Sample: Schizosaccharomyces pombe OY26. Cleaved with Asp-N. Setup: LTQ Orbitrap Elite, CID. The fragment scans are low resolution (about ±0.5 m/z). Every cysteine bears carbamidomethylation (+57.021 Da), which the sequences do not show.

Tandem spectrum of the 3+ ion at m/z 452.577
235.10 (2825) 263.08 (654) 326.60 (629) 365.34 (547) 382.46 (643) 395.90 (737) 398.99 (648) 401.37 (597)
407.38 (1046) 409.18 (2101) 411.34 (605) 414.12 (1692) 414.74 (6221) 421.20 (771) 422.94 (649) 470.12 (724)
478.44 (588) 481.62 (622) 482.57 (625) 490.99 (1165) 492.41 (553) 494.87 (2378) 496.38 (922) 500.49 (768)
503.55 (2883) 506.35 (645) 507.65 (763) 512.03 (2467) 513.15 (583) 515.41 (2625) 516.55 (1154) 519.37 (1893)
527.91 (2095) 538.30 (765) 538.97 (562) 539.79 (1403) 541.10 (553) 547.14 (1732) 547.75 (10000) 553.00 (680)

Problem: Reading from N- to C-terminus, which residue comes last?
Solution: L/I, that is, leucine or isoleucine.

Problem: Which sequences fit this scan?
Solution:
1. DFAKNQHNLRL [99%]

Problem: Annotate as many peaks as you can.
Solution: y9++ 547.75 | a2 235.10 | y4 515.41 | y8++ 512.03 | b10+++ 409.18 | y4 iso1 516.55 | b2 263.08 | y3 401.37